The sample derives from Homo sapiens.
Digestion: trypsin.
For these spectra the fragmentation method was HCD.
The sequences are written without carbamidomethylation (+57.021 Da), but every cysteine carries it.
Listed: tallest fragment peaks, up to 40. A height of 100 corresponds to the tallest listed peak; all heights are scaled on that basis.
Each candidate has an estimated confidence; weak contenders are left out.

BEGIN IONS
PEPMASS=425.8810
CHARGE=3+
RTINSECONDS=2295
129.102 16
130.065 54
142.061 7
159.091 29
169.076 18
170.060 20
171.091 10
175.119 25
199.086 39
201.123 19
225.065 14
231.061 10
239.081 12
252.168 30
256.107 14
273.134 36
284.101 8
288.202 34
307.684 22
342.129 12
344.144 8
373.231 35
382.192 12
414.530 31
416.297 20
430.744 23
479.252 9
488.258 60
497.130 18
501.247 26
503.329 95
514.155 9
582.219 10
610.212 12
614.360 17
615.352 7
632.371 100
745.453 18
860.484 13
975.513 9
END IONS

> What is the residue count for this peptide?
10 residues in total.

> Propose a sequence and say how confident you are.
{"NWDDIESKLR": 0.99}

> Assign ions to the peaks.
632.371 = y5; 503.329 = y4; 488.258 = y8^2; 273.134 = a2; 373.231 = y6^2; 288.202 = y2; 252.168 = y4^2; 159.091 = immonium W; 175.119 = y1; 430.744 = y7^2; 307.684 = y5-H2O^2; 416.297 = y3; 745.453 = y6; 614.360 = y5-H2O; 860.484 = y7; 231.061 = internal DD; 975.513 = y8; 479.252 = y8-H2O^2; 514.155 = b4-NH3; 344.144 = internal DDI; 284.101 = b2-NH3